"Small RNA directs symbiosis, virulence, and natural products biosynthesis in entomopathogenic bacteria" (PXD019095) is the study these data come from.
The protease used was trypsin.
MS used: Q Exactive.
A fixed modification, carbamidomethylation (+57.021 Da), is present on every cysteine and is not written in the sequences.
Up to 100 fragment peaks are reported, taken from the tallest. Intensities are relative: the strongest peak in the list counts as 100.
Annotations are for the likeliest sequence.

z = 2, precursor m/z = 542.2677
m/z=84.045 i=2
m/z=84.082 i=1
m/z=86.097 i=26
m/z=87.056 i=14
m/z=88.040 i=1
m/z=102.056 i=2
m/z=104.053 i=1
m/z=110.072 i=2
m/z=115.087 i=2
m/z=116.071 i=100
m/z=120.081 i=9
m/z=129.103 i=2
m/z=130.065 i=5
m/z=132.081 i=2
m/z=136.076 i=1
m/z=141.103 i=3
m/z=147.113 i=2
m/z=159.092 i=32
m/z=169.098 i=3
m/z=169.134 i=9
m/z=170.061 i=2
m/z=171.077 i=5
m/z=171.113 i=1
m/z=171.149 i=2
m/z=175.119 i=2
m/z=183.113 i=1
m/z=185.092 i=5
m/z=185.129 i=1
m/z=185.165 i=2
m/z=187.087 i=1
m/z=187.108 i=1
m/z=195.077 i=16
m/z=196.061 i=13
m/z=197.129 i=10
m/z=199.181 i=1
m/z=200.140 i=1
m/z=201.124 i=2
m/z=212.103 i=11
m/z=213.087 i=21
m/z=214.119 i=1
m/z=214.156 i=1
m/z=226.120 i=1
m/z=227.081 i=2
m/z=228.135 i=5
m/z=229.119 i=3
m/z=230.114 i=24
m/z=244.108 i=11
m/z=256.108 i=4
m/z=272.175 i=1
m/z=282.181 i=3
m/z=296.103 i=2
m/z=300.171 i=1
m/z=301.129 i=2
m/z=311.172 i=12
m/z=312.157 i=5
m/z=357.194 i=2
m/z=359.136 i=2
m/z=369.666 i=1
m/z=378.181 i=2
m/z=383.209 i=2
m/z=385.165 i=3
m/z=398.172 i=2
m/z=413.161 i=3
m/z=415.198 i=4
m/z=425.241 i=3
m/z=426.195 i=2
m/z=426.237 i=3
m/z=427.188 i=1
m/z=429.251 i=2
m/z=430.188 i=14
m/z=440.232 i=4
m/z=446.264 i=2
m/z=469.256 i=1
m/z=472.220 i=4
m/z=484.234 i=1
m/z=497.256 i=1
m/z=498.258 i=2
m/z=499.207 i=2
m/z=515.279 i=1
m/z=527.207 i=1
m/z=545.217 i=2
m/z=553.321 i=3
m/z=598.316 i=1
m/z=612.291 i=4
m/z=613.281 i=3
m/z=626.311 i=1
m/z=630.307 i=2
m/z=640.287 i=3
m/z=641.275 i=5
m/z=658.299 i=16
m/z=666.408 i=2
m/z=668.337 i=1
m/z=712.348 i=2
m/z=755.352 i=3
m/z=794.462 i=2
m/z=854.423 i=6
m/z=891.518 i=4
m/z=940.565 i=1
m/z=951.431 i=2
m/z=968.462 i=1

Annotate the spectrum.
{"y(1)+": 116.071, "y(2)+": 230.114, "y(4)+": 426.237, "b(2)+": 244.108, "b(3)+": 430.188, "b(5)+": 658.299, "b(6)+": 755.352, "b(7)+": 854.423, "b(8)+": 968.462, "y(2)-H2O+": 212.103, "y(2)-NH3+": 213.087, "y(3)-H2O+": 311.172, "y(3)-NH3+": 312.157, "b(5)-H2O+": 640.287, "b(8)-NH3+": 951.431, "a(5)+": 630.307, "int PV-CO": 169.134, "int PV": 197.129, "int LD-CO": 201.124, "int VN": 214.119, "int LD": 229.119, "int WL-CO": 272.175, "int WL": 300.171, "int GWL": 357.194, "int WLD": 415.198, "int LDPV": 425.241, "int DPVN": 426.195, "int GWLD": 472.220, "L/I immonium": 86.097, "N immonium": 87.056, "D immonium": 88.040, "W immonium": 159.092}

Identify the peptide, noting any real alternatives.
WGWLDPVNP, confident, 99%